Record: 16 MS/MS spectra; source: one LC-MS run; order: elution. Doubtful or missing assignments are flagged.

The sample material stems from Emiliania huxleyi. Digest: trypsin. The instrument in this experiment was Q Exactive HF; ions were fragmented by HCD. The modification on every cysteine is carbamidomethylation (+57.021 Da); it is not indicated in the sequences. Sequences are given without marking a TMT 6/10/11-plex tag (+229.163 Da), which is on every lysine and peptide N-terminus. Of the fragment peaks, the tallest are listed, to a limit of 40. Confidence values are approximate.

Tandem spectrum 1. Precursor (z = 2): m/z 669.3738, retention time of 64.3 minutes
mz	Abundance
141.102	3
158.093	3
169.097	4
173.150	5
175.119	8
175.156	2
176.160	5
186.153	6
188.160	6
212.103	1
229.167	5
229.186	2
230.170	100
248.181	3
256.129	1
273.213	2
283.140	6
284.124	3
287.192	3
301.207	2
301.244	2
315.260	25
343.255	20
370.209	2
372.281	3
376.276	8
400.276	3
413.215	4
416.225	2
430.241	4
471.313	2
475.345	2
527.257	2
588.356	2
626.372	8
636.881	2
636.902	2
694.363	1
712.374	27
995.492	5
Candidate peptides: {"IPADPANPASR": 0.90}
Monoisotopic mass: 1336.7302 Da
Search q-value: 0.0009
Ion assignments: 158.093 -> y1-NH3+; 175.119 -> y1+; 230.170 -> whole tag; 256.129 -> PAS internal; 283.140 -> PAN internal; 284.124 -> PAD internal; 315.260 -> a1+; 343.255 -> b1+; 413.215 -> y4-NH3+; 430.241 -> y4+; 527.257 -> y5-NH3+; 626.372 -> b4+; 694.363 -> y7-H2O+; 712.374 -> y7+; 995.492 -> y10+

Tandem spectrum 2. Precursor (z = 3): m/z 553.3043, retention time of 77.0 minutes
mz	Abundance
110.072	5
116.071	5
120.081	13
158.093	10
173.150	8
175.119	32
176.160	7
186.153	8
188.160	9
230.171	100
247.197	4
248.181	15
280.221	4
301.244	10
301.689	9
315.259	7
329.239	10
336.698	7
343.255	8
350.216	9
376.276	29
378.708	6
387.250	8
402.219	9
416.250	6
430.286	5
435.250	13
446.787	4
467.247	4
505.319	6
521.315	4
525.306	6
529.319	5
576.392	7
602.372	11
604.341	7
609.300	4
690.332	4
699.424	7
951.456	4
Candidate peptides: {"KGEFETGFER": 0.90}
Monoisotopic mass: 1656.8877 Da
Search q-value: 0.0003
Ion assignments: 120.081 -> immonium F; 158.093 -> y1-NH3+; 175.119 -> y1+; 230.171 -> whole tag; 387.250 -> b3++; 525.306 -> b5++; 604.341 -> b7++; 609.300 -> y5+

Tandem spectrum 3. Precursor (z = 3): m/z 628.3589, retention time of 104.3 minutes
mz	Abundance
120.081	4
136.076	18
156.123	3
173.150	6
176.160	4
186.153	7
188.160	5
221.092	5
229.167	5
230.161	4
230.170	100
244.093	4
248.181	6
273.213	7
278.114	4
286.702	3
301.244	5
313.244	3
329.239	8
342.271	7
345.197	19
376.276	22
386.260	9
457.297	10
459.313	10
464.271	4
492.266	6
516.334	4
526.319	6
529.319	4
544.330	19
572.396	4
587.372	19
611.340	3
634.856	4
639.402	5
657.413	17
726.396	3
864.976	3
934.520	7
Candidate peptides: {"DFFNGKEPNK": 0.90}
Monoisotopic mass: 1882.0557 Da
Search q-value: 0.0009
Protein match: Heat shock protein 70 (EMIHUDRAFT_442092, R1F8P6)
Organism: Emiliania huxleyi
Ion assignments: 120.081 -> immonium F; 230.170 -> whole tag; 345.197 -> b1+; 376.276 -> y1+; 464.271 -> a2+; 492.266 -> b2+; 526.319 -> GKE-H2O internal; 544.330 -> GKE internal; 587.372 -> y3+; 611.340 -> a3+

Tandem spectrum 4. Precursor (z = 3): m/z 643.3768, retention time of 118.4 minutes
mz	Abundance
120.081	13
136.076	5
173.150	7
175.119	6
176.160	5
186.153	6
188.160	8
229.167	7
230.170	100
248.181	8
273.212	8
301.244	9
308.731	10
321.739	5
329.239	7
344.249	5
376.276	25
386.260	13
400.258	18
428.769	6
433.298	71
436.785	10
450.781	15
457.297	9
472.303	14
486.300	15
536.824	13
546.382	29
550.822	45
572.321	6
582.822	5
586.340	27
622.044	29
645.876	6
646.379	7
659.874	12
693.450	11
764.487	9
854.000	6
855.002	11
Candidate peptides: {"M[+15.9949]KETAEAFLGK": 0.99}
Monoisotopic mass: 1927.1057 Da
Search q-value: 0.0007
Ion assignments: 120.081 -> immonium F; 230.170 -> whole tag; 376.276 -> y1+; 433.298 -> y2+; 546.382 -> y3+; 582.822 -> b6++; 622.044 -> prec-CH4SO+++; 693.450 -> y4+; 764.487 -> y5+

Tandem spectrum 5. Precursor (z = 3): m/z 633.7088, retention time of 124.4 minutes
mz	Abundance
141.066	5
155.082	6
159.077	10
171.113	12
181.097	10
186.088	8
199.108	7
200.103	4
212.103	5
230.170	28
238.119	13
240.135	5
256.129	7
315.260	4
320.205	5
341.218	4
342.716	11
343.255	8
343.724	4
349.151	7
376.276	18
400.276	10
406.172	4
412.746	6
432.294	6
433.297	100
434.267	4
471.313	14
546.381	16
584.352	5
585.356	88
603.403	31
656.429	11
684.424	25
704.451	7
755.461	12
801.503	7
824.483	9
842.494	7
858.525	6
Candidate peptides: {"LGANVASAQGPTGLGK": 0.99}
Monoisotopic mass: 1898.0991 Da
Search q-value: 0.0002
Protein match: Photosystem II CP43 reaction center protein (psbC, Q4G396)
Organism: Emiliania huxleyi
Ion assignments: 141.066 -> AS-H2O internal; 155.082 -> GP internal; 159.077 -> AS internal; 171.113 -> VA internal; 181.097 -> PT-H2O internal; 186.088 -> AN internal; 199.108 -> PT internal; 200.103 -> AQ internal; 230.170 -> whole tag; 238.119 -> GPT-H2O internal; 256.129 -> GPT internal; 315.260 -> a1+; 343.255 -> b1+; 343.724 -> y5-H2O++; 376.276 -> y1+; 400.276 -> b2+; 433.297 -> y2+; 471.313 -> b3+; 546.381 -> y3+; 585.356 -> b4+; 603.403 -> y4+; 656.429 -> a5+; 684.424 -> b5+; 704.451 -> y5+; 755.461 -> b6+; 801.503 -> y6+; 824.483 -> b7-H2O+; 842.494 -> b7+; 858.525 -> y7+

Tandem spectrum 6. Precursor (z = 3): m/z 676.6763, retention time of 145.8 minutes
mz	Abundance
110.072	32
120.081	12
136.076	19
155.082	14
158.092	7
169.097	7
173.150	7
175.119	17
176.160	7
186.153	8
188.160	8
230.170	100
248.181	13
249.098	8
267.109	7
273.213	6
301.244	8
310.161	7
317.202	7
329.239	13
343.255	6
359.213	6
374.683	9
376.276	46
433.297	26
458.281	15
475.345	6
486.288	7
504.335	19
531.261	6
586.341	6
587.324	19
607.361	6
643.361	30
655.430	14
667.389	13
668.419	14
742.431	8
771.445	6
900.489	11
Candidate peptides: {"ELDIAEHEM[+15.9949]PGLMAAR": 0.65, "ELDIAEHEMPGLM[+15.9949]AAR": 0.25}
Ion assignments, taking the likeliest candidate: 110.072 -> immonium H; 158.092 -> y1-NH3+; 175.119 -> y1+; 230.170 -> whole tag; 359.213 -> b1+; 587.324 -> b3+; 771.445 -> b5+; 900.489 -> b6+

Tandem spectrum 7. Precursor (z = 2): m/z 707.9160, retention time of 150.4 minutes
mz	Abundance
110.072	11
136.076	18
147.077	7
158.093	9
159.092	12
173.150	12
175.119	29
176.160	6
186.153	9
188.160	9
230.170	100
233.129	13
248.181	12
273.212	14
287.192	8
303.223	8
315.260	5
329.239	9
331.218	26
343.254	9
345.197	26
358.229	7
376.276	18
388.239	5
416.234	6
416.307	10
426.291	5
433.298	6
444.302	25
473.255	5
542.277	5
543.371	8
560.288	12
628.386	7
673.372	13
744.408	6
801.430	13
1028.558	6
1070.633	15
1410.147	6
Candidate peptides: {"DAGSIAGLNVLR": 0.99}
Monoisotopic mass: 1413.8143 Da
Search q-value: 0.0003
Protein match: Heat shock protein 70 (EMIHUDRAFT_441734, R1DD63)
Organism: Emiliania huxleyi
Ion assignments: 158.093 -> y1-NH3+; 175.119 -> y1+; 230.170 -> whole tag; 345.197 -> b1+; 388.239 -> a2+; 416.234 -> b2+; 473.255 -> b3+; 542.277 -> b4-H2O+; 560.288 -> b4+; 673.372 -> b5+; 744.408 -> b6+; 801.430 -> b7+; 1028.558 -> b9+; 1070.633 -> y11+

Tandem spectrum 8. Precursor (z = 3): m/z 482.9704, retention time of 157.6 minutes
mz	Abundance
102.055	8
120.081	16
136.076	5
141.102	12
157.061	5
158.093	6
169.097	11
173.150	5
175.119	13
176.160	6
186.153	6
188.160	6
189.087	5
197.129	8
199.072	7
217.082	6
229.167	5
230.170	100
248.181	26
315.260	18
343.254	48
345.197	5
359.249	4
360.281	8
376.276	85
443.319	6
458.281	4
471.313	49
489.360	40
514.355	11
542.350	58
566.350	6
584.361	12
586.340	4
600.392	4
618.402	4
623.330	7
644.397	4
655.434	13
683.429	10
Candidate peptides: {"LQALSSELK": 0.99}
Monoisotopic mass: 1445.8859 Da
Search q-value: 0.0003
Ion assignments: 102.055 -> immonium E; 189.087 -> SE-CO internal; 199.072 -> SE-H2O internal; 217.082 -> SE internal; 230.170 -> whole tag; 315.260 -> a1+; 343.254 -> b1+; 359.249 -> y1-NH3+; 376.276 -> y1+; 443.319 -> a2+; 471.313 -> b2+; 489.360 -> y2+; 514.355 -> a3+; 542.350 -> b3+; 600.392 -> y3-H2O+; 618.402 -> y3+; 655.434 -> b4+

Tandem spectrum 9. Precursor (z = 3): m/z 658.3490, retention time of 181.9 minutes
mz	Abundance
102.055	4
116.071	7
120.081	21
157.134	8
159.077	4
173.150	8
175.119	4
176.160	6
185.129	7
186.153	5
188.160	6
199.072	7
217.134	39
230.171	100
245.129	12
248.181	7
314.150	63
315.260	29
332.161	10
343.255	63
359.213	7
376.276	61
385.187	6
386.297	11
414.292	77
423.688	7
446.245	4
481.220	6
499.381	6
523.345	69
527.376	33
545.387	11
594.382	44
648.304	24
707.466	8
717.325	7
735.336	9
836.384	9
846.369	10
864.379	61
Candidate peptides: {"ESSDSEPFSALAFK": 0.99}
Monoisotopic mass: 1972.0195 Da
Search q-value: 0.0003
Protein match: Tr-type G domain-containing protein (EHUX00137_LOCUS10795, A0A7S3RYX1)
Organism: Emiliania huxleyi
Ion assignments: 102.055 -> immonium E; 120.081 -> immonium F; 230.171 -> whole tag; 314.150 -> PFS-H2O internal; 332.161 -> PFS internal; 359.213 -> b1+; 376.276 -> y1+; 446.245 -> b2+; 523.345 -> y2+; 594.382 -> y3+; 648.304 -> b4+; 707.466 -> y4+; 717.325 -> b5-H2O+; 735.336 -> b5+; 836.384 -> a6+; 846.369 -> b6-H2O+; 864.379 -> b6+

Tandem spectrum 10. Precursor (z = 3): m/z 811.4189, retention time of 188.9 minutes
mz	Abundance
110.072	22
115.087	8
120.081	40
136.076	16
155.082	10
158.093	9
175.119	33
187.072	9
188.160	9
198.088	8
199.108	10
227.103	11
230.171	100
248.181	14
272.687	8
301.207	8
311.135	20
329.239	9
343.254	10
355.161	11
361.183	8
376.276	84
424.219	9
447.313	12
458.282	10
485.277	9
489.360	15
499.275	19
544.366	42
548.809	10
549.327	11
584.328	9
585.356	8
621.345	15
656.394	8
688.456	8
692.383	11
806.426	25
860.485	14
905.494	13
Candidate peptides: {"DLYANVVLSGGTTM[+15.9949]YAGIADR": 0.90}
Monoisotopic mass: 2431.2256 Da
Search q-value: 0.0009
Ion assignments: 136.076 -> immonium Y; 158.093 -> y1-NH3+; 175.119 -> y1+; 230.171 -> whole tag; 361.183 -> y3+; 458.282 -> b2+; 621.345 -> b3+; 692.383 -> b4+; 806.426 -> b5+; 905.494 -> b6+

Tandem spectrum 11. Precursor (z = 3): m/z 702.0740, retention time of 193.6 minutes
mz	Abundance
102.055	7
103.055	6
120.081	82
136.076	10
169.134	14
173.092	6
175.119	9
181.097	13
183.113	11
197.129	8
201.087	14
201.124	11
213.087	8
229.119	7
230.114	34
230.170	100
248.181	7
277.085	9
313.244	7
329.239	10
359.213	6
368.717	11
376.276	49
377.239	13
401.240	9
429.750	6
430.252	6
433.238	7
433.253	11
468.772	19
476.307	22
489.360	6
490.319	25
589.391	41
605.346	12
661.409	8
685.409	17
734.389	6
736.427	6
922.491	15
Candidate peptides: {"VINEPTAAAIAYGLDK": 0.90}
Monoisotopic mass: 2103.1982 Da
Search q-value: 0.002
Ion assignments: 102.055 -> immonium E; 136.076 -> immonium Y; 230.170 -> whole tag; 329.239 -> b1+; 376.276 -> y1+; 661.409 -> y4+; 685.409 -> b4+

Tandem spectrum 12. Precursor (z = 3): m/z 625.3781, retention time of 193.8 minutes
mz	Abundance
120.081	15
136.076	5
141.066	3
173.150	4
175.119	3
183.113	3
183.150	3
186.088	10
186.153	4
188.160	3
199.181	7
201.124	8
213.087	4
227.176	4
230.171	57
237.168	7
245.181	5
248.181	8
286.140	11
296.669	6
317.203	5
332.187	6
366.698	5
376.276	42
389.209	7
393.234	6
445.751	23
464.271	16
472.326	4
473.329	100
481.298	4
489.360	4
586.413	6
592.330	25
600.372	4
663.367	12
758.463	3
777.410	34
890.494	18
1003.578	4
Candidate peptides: {"YAQANLLLGDIPK": 0.99}
Monoisotopic mass: 1873.1079 Da
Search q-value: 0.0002
Ion assignments: 136.076 -> immonium Y; 186.088 -> AN internal; 199.181 -> LL-CO internal; 227.176 -> LL internal; 230.171 -> whole tag; 237.168 -> y2++; 286.140 -> LGD internal; 376.276 -> y1+; 393.234 -> b1+; 464.271 -> b2+; 473.329 -> y2+; 586.413 -> y3+; 592.330 -> b3+; 663.367 -> b4+; 758.463 -> y5+; 777.410 -> b5+; 890.494 -> b6+; 1003.578 -> b7+

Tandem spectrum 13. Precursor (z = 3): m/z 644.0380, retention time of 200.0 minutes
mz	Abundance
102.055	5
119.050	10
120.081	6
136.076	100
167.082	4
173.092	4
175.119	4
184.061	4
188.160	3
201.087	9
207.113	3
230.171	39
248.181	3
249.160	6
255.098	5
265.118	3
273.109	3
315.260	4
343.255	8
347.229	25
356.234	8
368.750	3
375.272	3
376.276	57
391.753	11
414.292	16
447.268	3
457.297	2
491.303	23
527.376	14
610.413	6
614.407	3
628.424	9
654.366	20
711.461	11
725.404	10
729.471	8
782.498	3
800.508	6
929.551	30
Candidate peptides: {"IALTTAEYLAYDK": 0.99}
Monoisotopic mass: 1929.0865 Da
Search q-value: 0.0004
Protein match: Vacuolar proton pump subunit B (ATPVB, R1ESF0)
Organism: Emiliania huxleyi
Ion assignments: 102.055 -> immonium E; 136.076 -> immonium Y; 173.092 -> TA internal; 201.087 -> AE internal; 230.171 -> whole tag; 315.260 -> a1+; 343.255 -> b1+; 376.276 -> y1+; 414.292 -> b2+; 491.303 -> y2+; 527.376 -> b3+; 610.413 -> b4-H2O+; 628.424 -> b4+; 654.366 -> y3+; 711.461 -> b5-H2O+; 725.404 -> y4+; 729.471 -> b5+; 782.498 -> b6-H2O+; 800.508 -> b6+; 929.551 -> b7+

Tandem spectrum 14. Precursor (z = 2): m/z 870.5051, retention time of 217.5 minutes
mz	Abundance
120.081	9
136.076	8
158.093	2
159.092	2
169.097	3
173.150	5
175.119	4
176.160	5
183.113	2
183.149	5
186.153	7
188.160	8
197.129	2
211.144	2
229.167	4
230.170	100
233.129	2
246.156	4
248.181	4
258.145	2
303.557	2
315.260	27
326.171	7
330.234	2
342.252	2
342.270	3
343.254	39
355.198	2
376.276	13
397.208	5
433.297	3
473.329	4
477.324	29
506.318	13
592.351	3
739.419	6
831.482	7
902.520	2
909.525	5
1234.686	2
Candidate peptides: {"IYPLDAVFDTK": 0.99}
Monoisotopic mass: 1738.9911 Da
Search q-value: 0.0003
Protein match: Enoyl-ACP reductase (EMIHUDRAFT_462385, R1DPI9)
Organism: Emiliania huxleyi
Ion assignments: 120.081 -> immonium F; 136.076 -> immonium Y; 183.149 -> PL-CO internal; 211.144 -> PL internal; 230.170 -> whole tag; 315.260 -> a1+; 326.171 -> PLD internal; 343.254 -> b1+; 376.276 -> y1+; 397.208 -> PLDA internal; 477.324 -> y2+; 506.318 -> b2+; 592.351 -> y3+; 739.419 -> y4+; 831.482 -> b5+; 902.520 -> b6+; 909.525 -> y6+; 1234.686 -> y9+

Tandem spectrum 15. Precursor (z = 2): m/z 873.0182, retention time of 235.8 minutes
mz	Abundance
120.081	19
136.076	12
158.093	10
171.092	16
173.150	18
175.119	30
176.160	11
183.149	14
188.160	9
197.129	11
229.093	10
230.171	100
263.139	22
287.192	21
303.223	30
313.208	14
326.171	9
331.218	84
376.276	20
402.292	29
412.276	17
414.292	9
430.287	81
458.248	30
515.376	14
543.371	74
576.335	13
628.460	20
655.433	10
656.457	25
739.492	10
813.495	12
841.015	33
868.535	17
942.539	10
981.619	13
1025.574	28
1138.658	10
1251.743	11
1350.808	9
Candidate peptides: {"TVLIM[+15.9949]ELINNIAR": 0.99}
Monoisotopic mass: 1744.0120 Da
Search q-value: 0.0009
Protein match: ATP synthase subunit beta, chloroplastic (atpB, Q4G3C8)
Organism: Emiliania huxleyi
Ion assignments: 158.093 -> y1-NH3+; 175.119 -> y1+; 229.093 -> NN internal; 230.171 -> whole tag; 303.223 -> a1+; 331.218 -> b1+; 402.292 -> a2+; 412.276 -> b2-H2O+; 430.287 -> b2+; 515.376 -> a3+; 543.371 -> b3+; 628.460 -> a4+; 656.457 -> b4+; 739.492 -> b5-CH4SO+; 813.495 -> y7+; 841.015 -> prec-CH4SO++; 868.535 -> b6-CH4SO+; 942.539 -> y8+; 981.619 -> b7-CH4SO+; 1025.574 -> y9-CH4SO+; 1138.658 -> y10-CH4SO+; 1251.743 -> y11-CH4SO+; 1350.808 -> y12-CH4SO+

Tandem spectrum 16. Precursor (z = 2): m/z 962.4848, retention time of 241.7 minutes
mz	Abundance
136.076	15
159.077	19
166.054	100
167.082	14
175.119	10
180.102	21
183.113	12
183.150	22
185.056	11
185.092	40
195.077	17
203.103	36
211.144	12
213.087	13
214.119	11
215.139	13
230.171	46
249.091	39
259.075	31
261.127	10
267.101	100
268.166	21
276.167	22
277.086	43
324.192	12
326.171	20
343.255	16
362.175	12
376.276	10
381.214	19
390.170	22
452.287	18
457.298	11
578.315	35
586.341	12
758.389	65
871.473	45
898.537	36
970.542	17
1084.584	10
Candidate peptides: {"INEGDIVNAIM[+15.9949]ELTM[+15.9949]": 0.99}
Monoisotopic mass: 1922.9532 Da
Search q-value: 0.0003
Protein match: Nascent polypeptide-associated complex subunit alpha-like UBA domain-containing protein (EMIHUDRAFT_421007, R1DCT2)
Organism: Emiliania huxleyi
Ion assignments: 166.054 -> y1+; 203.103 -> y2-CH4SO+; 214.119 -> VN internal; 215.139 -> LT internal; 230.171 -> whole tag; 249.091 -> y2-H2O+; 259.075 -> M[+15.9949]E-H2O internal; 261.127 -> IM[+15.9949] internal; 267.101 -> y2+; 277.086 -> M[+15.9949]E internal; 343.255 -> b1+; 362.175 -> y3-H2O+; 390.170 -> IM[+15.9949]E internal; 457.298 -> b2+; 586.341 -> b3+; 758.389 -> b5+; 871.473 -> b6+; 970.542 -> b7+; 1084.584 -> b8+